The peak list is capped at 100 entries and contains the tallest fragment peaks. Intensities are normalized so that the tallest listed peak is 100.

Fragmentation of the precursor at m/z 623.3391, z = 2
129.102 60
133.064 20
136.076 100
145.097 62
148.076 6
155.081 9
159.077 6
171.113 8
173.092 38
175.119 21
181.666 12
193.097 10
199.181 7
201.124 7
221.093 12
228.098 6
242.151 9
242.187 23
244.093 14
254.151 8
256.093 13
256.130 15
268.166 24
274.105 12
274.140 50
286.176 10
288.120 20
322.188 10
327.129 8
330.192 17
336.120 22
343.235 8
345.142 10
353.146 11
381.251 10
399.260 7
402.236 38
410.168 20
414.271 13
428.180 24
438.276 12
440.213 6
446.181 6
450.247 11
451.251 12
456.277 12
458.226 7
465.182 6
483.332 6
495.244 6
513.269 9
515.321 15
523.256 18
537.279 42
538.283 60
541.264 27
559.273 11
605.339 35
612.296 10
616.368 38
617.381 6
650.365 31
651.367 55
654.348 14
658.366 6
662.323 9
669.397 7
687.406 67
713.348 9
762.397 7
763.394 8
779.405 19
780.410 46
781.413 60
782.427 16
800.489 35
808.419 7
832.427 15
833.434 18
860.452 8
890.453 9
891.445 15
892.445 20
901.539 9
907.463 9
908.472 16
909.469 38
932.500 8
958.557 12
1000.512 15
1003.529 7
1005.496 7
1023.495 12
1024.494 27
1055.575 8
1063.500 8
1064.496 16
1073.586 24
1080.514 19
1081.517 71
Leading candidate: TADGTLATLKPGT (confidence 99%)
Mods: none
Elemental formula: C53H92N14O20
Calculated mass: 1244.6612 Da
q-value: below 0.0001
Protein match: Trehalose-2-sulfate acyltransferase PapA2 (papA2, P9WIK7)
Order not fixed by the main ion series: T1-A2, P11-T13
Fragment annotation: 145.10 = a2 | 155.08 = b2-H2O | 159.08 = y2-H2O | 173.09 = b2 | 244.09 = internal-ADG | 256.09 = internal-DGT-H2O | 256.13 = y3-H2O | 268.17 = internal-TLA-H2O | 274.11 = internal-DGT | 274.14 = y3 | 286.18 = internal-TLA | 288.12 = b3 | 327.13 = b4-H2O | 343.24 = internal-TLK | 345.14 = b4 | 399.26 = internal-LATL | 402.24 = y4 | 414.27 = internal-ATLK | 428.18 = b5-H2O | 515.32 = y5 | 541.26 = b6-H2O | 559.27 = b6 | 612.30 = b7-H2O | 616.37 = y6 | 669.40 = y7-H2O | 687.41 = y7 | 713.35 = b8-H2O | 800.49 = y8 | 901.54 = y9 | 958.56 = y10 | 1055.58 = y11-H2O | 1073.59 = y11
Further peaks fit a co-eluting peptide: YGDQEISQFR (2+), giving 175.12 = y1 | 221.09 = b2 | 322.19 = y2 | 336.12 = b3 | 450.25 = y3 | 537.28 = y4 | 650.37 = y5 | 779.41 = y6 | 907.46 = y7

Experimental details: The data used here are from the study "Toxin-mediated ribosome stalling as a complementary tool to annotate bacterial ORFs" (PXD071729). The sample was prepared from Mycobacterium tuberculosis H37Rv. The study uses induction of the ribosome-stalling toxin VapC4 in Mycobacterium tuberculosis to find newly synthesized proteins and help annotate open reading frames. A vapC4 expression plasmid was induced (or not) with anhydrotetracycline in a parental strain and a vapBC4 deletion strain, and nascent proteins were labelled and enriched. Digestion protease: trypsin. Which instrument? Orbitrap Eclipse.